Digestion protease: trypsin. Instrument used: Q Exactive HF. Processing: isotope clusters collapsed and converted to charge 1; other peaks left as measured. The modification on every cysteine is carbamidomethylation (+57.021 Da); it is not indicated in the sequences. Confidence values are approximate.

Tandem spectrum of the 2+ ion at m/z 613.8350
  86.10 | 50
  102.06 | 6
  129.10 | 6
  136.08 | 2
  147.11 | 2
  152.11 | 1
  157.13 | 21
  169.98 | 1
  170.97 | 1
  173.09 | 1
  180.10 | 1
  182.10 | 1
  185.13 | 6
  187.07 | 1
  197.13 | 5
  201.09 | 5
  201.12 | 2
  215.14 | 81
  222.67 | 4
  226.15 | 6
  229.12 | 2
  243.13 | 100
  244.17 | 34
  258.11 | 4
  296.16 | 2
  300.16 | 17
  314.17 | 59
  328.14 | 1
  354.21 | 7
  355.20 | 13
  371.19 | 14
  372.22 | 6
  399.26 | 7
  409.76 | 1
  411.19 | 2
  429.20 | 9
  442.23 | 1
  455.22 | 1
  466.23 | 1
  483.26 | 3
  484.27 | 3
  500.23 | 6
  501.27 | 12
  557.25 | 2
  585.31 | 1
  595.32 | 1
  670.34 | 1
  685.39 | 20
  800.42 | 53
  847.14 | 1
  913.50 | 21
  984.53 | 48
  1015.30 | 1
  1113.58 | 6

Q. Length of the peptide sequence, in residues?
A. Residue count: 11.

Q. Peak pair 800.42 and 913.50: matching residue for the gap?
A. The gap amounts to 113.08; the matching residue is leucine or isoleucine (L/I) at residue mass 113.08.

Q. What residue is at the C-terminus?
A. K (lysine).

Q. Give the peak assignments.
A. 86.10 L/I immonium, 102.06 E immonium, 129.10 y1-H2O+, 147.11 y1+, 157.13 int. AI-CO, 173.09 int. EA-CO, 185.13 int. AI, 187.07 int. DA, 201.09 int. EA, 201.12 int. ID-CO, 215.14 a2+, 226.15 y2-H2O+, 229.12 int. ID, 243.13 b2+, 244.17 y2+, 258.11 int. EQ, 296.16 b3-H2O+, 300.16 int. AID, 314.17 b3+, 354.21 y3-H2O+, 355.20 y3-NH3+, 371.19 int. IEQ, 372.22 y3+, 429.20 int. EAID, 442.23 int. AIEQ, 483.26 y4-H2O+, 501.27 y4+, 685.39 y6+, 800.42 y7+, 913.50 y8+, 984.53 y9+, 1113.58 y10+

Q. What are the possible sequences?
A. LEAIDAIEQPK (99%)

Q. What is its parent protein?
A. Elongation factor 1-alpha (BJF96_g9814, A0AA44WCG4), residues 242 to 252; number of other genes with the same peptide: 4.

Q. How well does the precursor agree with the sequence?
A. Against the calculated m/z of 613.8350, the error is 0.0 ppm.